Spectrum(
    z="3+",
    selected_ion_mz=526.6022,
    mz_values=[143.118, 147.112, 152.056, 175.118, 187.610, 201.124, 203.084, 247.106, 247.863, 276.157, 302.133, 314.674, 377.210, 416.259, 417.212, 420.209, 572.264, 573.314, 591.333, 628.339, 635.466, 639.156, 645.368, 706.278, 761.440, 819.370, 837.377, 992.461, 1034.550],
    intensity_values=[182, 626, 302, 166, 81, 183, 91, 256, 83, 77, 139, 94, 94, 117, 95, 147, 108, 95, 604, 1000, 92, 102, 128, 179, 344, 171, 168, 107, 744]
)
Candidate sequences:
* EDVEHNIIPDLQR, fairly confident, 90%
Modified residues: none
Formula: C67H108N20O24
Matched intensity: 29%
Organism: Caenorhabditis elegans
Fragment assignments: 175.12 is y1; 314.67 is y5++; 416.26 is y3; 628.34 is y5; 706.28 is b6-H2O; 819.37 is b7-H2O; 837.38 is b7

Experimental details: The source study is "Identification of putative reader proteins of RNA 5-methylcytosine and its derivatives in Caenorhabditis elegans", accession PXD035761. The sample was prepared from Caenorhabditis elegans. Whole-worm lysate pulldown with biotinylated modified RNA baits; TCEP reduction, iodoacetamide alkylation, Lys-C/trypsin digestion, C18 desalting; nano RP-LC (50 cm EASY-Spray C18, 4 h gradient) on Q Exactive, DDA top-15 HCD; MaxQuant, iBAQ. Conditions of this sample: material: whole worm lysate, RNA bait pulldown; time: gravid adult; medium: NGM plates with E. coli HB101. Digested with trypsin. The peptides were measured on Q Exactive. Note that fragments of known charge are reported as if singly charged.